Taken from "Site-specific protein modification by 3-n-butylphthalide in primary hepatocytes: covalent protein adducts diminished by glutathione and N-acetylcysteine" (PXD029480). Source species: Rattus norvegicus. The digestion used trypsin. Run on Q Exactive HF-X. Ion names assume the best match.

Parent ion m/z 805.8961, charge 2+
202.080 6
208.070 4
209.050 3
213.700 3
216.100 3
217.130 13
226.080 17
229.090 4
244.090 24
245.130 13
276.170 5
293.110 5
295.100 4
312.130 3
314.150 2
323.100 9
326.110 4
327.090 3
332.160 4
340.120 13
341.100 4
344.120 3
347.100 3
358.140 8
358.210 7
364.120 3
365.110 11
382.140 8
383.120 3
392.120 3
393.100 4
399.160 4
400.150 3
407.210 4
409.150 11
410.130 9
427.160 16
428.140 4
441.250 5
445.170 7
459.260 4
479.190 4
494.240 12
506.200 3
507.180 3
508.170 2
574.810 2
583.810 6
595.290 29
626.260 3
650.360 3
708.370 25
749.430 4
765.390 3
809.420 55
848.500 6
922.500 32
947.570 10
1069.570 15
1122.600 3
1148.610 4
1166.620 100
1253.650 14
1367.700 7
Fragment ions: 276.170 is y2; 407.210 is y3; 494.240 is y4; 595.290 is y5; 708.370 is y6; 809.420 is y7; 922.500 is y8; 1069.570 is y9; 1166.620 is y10; 583.810 is y10^2+; 1253.650 is y11; 1367.700 is y12; 244.090 is b2; 358.140 is b3; 445.170 is b4; 1148.610 is y10-H2O; 574.810 is y10-H2O^2+; 226.080 is b2-H2O; 340.120 is b3-H2O; 427.160 is b4-H2O; 428.140 is b4-NH3; 216.100 is a2; 245.130 is int PF; 314.150 is int SPF-H2O; 332.160 is int SPF; 358.210 is int PFL; 459.260 is int PFLT
Likeliest peptide: ENNSPFLTITSMTR
How sure: 99%
Not ruled out: nothing close
Theoretical neutral mass: 1609.7770 Da
Error: +0.4 ppm
Bonds covered: 11 of 13
From protein: Dolichyl-diphosphooligosaccharide--protein glycosyltransferase subunit 1 (Rpn1, P07153)
Protein's organism: Rattus norvegicus
Peptide ends: one end was not made by the enzyme
Order not fixed by the main ion series: E1-N2, T13-R14